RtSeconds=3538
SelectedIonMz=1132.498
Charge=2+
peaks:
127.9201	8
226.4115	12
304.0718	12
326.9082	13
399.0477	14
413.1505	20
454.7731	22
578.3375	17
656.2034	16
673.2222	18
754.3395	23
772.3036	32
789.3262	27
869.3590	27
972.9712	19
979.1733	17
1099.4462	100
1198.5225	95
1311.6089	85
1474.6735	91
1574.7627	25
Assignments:
- 1099.4462: y9
- 1198.5225: y10
- 1474.6735: y12
- 1311.6089: y11
- 772.3036: b7-17
- 789.3262: b7
- 869.3590: y7
- 754.3395: y6
- 673.2222: b6-17
Putative peptide: NNSDQMVYIVTEDTDDFTR as its M+1 isotope
Certainty: strong, 90%
Formula: C94H143N25O38S
Monoisotopic mass: 2261.9747 Da
Matched intensity: 72%
Cleavages seen: 6 of 18
From protein: Phospholipid scramblase 4 (PLSCR4, Q9NRQ2)
Position in protein: 147-165
Species: Homo sapiens
Measured neutral mass: 2262.981 Da (M+1 peak)

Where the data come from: The sample comes from Homo sapiens. Proteolysis: trypsin. MS2 fragmentation method: HCD.